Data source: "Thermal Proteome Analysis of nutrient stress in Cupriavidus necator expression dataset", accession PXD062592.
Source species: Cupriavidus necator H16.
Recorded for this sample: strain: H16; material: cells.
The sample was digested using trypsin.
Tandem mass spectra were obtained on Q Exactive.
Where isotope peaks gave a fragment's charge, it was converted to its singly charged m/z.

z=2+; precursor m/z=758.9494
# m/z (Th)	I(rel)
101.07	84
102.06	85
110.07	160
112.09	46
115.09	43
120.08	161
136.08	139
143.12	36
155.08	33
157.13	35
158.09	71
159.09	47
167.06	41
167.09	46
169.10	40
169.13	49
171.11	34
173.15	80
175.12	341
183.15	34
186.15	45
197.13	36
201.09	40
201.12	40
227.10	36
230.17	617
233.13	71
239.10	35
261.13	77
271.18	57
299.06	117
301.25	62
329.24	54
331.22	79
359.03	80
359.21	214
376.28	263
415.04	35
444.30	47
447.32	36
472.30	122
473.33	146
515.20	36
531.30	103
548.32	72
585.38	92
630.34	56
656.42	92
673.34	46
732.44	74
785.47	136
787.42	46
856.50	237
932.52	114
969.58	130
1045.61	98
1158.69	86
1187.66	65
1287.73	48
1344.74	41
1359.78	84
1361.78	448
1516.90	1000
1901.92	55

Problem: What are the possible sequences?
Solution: [TMT6plex]-EILAEALPYIR - 99%

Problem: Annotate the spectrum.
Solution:
ion	m/z
imm E	102.06
imm R-NH3	112.09
imm Y	136.08
y1-NH3+	158.09
y1+	175.12
intact tag	230.17
y2-NH3+	271.18
a1+	331.22
b1+	359.21
a2+	444.30
b2+	472.30
y4-NH3+	531.30
y4+	548.32
b3+	585.38
b4+	656.42
y6+	732.44
b5+	785.47
b6+	856.50
y8+	932.52
b7+	969.58
y9+	1045.61
y10+	1158.69
parent+	1516.90

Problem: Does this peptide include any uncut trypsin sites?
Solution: Count: 0.

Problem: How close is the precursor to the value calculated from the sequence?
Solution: The calculated m/z comes out at 758.9505, for an error of -1.4 ppm.

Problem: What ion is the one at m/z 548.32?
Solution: The ion y4+ accounts for m/z 548.32: the last 4 residues (PYIR), charge 1+.